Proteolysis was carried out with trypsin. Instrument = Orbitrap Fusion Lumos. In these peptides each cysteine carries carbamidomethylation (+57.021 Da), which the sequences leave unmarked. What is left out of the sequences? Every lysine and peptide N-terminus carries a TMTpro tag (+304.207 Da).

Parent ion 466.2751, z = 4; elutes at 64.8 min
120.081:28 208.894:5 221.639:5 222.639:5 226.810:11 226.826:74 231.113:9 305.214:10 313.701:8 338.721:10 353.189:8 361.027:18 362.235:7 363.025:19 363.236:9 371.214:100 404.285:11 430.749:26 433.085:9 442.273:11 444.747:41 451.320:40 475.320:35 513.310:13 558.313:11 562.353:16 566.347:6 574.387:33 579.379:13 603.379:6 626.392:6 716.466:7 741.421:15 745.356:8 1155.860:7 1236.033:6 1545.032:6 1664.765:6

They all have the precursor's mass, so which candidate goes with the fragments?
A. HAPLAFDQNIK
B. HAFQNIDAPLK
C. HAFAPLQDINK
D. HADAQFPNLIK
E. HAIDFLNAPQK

Answer: E (HAIDFLNAPQK).

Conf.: firm, 99%
Fragment matches: y1 = 451.320, y2 = 579.379, y3(2+) = 338.721, b1 = 442.273, b1(2+) = 221.639, b2 = 513.310, b3 = 626.392, b3(2+) = 313.701, b4 = 741.421, b4(2+) = 371.214, b5(2+) = 444.747, b7(2+) = 558.313, y2-NH3 = 562.353, immonium F = 120.081, tag ion = 305.214